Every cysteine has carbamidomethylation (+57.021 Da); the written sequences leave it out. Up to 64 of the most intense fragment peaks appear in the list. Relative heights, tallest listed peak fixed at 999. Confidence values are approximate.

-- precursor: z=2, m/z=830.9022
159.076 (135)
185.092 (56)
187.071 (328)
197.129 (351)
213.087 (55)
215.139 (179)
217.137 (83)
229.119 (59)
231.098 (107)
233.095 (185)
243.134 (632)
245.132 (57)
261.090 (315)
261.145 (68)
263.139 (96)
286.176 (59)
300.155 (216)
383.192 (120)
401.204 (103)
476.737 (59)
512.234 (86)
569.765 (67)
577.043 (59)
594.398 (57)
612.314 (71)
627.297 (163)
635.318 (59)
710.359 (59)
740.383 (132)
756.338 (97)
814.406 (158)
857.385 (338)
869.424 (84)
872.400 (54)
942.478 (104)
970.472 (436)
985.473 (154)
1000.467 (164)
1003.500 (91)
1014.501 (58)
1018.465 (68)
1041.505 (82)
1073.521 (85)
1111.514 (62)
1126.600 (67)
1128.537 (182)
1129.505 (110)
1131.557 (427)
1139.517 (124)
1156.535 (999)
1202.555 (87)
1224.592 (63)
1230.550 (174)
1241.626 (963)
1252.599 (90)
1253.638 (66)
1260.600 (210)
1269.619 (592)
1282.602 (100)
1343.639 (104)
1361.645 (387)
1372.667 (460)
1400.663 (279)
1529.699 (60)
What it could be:
1) DAITEGARGNGNLMEL (high)
Modified residues: none
Theoretical neutral mass: 1659.7886 Da
Error: +0.7 ppm
Bonds covered: 11 of 15
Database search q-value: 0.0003
Protein match: Probable methylmalonyl-CoA mutase, mitochondrial (mmcm-1, Q23381)
Species: Caenorhabditis elegans
Order taken from the database: D1-A2, G6-A7, G9-N10, G11-N12
Peak labels: 159.076 a2, 187.071 b2, 197.129 internal IT-H2O, 213.087 internal TE-H2O, 215.139 internal IT, 217.137 internal LM-CO, 231.098 internal TE, 233.095 internal ME-CO, 243.134 y2-H2O, 245.132 internal LM, 261.090 internal ME, 261.145 y2, 286.176 internal AIT, 300.155 b3, 383.192 b4-H2O, 401.204 b4, 512.234 b5-H2O, 569.765 b12-H2O++, 635.318 b13++, 814.406 b8, 985.473 b10, 1003.500 y9, 1128.537 a12, 1131.557 y11, 1139.517 b12-NH3, 1156.535 b12, 1241.626 a13, 1252.599 b13-NH3, 1260.600 y12, 1269.619 b13, 1343.639 y13-H2O, 1361.645 y13, 1372.667 a14, 1400.663 b14, 1529.699 b15

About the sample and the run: organism=Caenorhabditis elegans. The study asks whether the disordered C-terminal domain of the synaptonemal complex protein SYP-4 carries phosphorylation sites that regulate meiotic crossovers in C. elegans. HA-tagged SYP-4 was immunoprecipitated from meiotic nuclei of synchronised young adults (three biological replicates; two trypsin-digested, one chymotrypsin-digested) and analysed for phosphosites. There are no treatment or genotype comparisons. Recorded for this sample: strain: syp-4::ha(ie29); gfp::cosa-1(meIs8); genotype: HA-tagged SYP-4, GFP-tagged COSA-1; material: meiotic nuclei from germline; time: young adult (48 hours after L1); medium: peptone-enriched nematode growth medium with E. coli OP50; treatment: bait: anti-HA antibody (SYP-4::HA); extract: anti-HA immunoprecipitation, in-gel digestion. Proteolysis was carried out with chymotrypsin.